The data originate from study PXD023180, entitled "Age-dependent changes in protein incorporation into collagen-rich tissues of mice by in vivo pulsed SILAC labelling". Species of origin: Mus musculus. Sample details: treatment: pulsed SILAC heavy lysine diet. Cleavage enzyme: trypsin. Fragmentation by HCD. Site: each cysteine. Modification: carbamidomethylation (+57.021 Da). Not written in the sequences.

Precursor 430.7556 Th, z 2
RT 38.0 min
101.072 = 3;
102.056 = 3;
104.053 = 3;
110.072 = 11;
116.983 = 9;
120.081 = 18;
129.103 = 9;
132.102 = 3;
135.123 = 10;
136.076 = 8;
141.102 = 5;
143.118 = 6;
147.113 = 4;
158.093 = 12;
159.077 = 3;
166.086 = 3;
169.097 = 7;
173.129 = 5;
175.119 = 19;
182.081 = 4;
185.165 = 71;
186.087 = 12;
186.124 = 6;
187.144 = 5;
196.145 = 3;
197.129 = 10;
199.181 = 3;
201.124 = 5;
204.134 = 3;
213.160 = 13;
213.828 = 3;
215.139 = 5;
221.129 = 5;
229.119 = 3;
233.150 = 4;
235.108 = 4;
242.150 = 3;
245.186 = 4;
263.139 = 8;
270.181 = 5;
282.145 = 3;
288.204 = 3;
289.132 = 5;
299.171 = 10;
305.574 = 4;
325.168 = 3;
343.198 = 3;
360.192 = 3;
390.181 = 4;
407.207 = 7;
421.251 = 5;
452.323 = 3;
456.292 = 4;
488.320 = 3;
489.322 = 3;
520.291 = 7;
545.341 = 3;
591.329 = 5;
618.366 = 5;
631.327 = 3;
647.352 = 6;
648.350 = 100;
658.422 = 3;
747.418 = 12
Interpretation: LVGALTMR
Conf.: confident
Modified residues: none | Chemical formula: C37H69N11O10S | Calculated mass: 859.4950 Da | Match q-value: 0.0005 | Species: Mus musculus
Identified fragments:
* 104.05 = imm M
* 158.09 = y1-NH3
* 175.12 = y1
* 185.17 = a2
* 187.14 = LT-CO internal
* 197.13 = LT-H2O internal
* 213.16 = b2
* 215.14 = LT internal
* 242.15 = GAL internal
* 270.18 = b3
* 289.13 = y2-NH3
* 343.20 = GALT internal
* 390.18 = y3-NH3
* 407.21 = y3
* 520.29 = y4
* 591.33 = y5
* 631.33 = y6-NH3
* 648.35 = y6
* 747.42 = y7